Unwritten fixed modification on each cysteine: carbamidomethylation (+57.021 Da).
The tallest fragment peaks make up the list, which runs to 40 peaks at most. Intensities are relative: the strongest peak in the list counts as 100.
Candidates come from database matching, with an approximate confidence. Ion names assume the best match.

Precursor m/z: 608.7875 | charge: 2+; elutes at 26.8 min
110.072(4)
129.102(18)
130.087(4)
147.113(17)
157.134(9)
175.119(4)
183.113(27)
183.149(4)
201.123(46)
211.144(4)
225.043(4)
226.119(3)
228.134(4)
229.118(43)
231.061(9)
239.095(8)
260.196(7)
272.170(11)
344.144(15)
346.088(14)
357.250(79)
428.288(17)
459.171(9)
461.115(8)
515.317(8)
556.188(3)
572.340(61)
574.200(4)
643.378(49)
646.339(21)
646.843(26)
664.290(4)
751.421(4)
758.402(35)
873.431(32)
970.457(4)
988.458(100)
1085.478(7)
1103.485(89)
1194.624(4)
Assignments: y1 +K 147.113, y2 +L 260.196, y3 +P 357.250, y4 +A 428.288, y5 +S 515.317, y6 +G 572.340, y7 +A 643.378, y8 +D 758.402, y9 +D 873.431, y10 +D 988.458, y11 +D 1103.485, b2 +LD 229.118, b3 +D 344.144, b4 +D 459.171, b5 +D 574.200, y1-H2O 129.102, y1-NH3 130.087, y11-H2O 1085.478, b5-H2O 556.188, a2 201.123, internal PL-CO 183.149, internal PL 211.144, internal DD 231.061, internal DDD 346.088, internal DDDD 461.115
What it could be:
1) LDDDDAGSAPLK 99%
Modified residues: none | Calculated mass: 1215.5619 Da | Mass error: -1.2 ppm | Explained intensity: 83% | From protein: Basigin (BSG, P35613) | Position in protein: 355-366 | Neutral mass: 1215.560 Da | Order taken from the database: none

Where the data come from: Species sampled: Homo sapiens. Peptides were fragmented with HCD.